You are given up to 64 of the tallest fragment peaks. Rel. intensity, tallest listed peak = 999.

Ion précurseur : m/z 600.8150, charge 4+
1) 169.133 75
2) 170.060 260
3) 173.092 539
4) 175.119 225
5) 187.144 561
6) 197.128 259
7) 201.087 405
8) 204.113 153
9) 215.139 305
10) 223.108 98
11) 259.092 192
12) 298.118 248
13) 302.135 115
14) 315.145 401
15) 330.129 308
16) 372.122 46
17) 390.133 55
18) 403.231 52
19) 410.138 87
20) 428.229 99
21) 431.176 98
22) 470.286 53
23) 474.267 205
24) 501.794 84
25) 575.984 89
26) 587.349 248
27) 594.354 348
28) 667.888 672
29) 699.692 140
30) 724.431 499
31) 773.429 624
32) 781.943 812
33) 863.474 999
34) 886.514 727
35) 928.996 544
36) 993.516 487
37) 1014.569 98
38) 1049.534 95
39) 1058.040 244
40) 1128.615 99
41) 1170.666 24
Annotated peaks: y1+ +R at 175.119; y8++ at 501.794; y10++ +GK at 594.354; y11++ +F at 667.888; y12++ +I at 724.431; y13++ +D at 781.943; y14++ +Y at 863.474; y14+++ at 575.984; y15++ +M at 928.996; y16++ +E at 993.516; y17++ +E at 1058.040; b2+ +IT at 215.139; y10-NH3+ at 1170.666; y13-NH3++ at 773.429; y17-NH3++ at 1049.534; b2-H2O+ at 197.128; a2+ at 187.144; TA internal at 173.092; AE internal at 201.087; EE internal at 259.092; TAE internal at 302.135; AEE internal at 330.129; EEM-H2O internal at 372.122; EEM internal at 390.133; MYD internal at 410.138; TAEE internal at 431.176
Interpretation: ITAEEMYDIFGKYGPIRQIR
Estimated confidence: confident
Not ruled out: none
Molecular formula: C109H170N28O31S
Precursor mass error: +0.1 ppm
Explained intensity: 75%
Bonds covered: 11 of 19
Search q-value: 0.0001
Taxon: Mus musculus
Looks chimeric with: WQIWLAVER (2+), giving b2+ at 315.145; y3+ at 403.231; b3+ at 428.229; y4+ at 474.267; y5+ at 587.349; y7+ at 886.514; y8+ at 1014.569

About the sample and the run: Material from Mus musculus was analysed. Sample details: material: nuclear extract; extract: GFP-trap immunoprecipitate. The proteins had been digested by trypsin. Fragmentation by HCD; spectra measured on Q Exactive HF-X.